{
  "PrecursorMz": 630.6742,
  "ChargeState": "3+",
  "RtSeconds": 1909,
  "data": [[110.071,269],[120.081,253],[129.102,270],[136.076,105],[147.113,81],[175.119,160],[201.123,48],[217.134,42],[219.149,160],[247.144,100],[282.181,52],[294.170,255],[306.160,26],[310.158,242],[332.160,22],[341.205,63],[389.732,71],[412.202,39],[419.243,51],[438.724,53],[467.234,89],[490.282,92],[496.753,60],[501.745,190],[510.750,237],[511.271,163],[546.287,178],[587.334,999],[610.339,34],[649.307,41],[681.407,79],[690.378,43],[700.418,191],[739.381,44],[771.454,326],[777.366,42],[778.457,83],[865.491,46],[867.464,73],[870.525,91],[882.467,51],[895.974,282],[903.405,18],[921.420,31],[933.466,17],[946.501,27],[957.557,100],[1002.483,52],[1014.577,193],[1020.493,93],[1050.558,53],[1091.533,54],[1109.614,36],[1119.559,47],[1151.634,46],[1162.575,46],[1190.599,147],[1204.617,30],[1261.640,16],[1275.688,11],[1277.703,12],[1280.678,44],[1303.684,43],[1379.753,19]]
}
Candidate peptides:
1. VGK[+226.0776]VEHGSVALPAIMR, probability 0.90
PTMs: biotinylation on K3 | Mass error: -0.4 ppm | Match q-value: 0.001 | Protein: Talin-1 (TLN1, Q9Y490) | Location: 439-454 | Taxon: Homo sapiens | Observed mass: 1889.001 Da | Order taken from the database: none
Interpreted peaks:
- 175.119: y1 +R
- 306.160: y2 +M
- 419.243: y3 +I
- 490.282: y4 +A
- 587.334: y5 +P
- 294.170: y5++
- 700.418: y6 +L
- 771.454: y7 +A
- 870.525: y8 +V
- 957.557: y9 +S
- 1014.577: y10 +G
- 1151.634: y11 +H
- 1280.678: y12 +E
- 1379.753: y13 +V
- 690.378: y13++
- 867.464: y14++ +K[+226.0776]
- 895.974: y15++ +G
- 511.271: b3 +VGK[+226.0776]
- 610.339: b4 +V
- 739.381: b5 +E
- 438.724: b6++ +H
- 933.466: b7 +G
- 467.234: b7++
- 1020.493: b8 +S
- 510.750: b8++
- 1119.559: b9 +V
- 1190.599: b10 +A
- 1303.684: b11 +L
- 1002.483: b8-H2O
- 501.745: b8-H2O++
- 129.102: a2
- 1275.688: a11
- 282.181: int ALP
- 412.202: int GK[+226.0776]
- 110.071: H immonium

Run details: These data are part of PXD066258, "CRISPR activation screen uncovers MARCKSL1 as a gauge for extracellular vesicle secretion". This one is from Homo sapiens. Digestion enzyme: trypsin. Peptides were fragmented with HCD.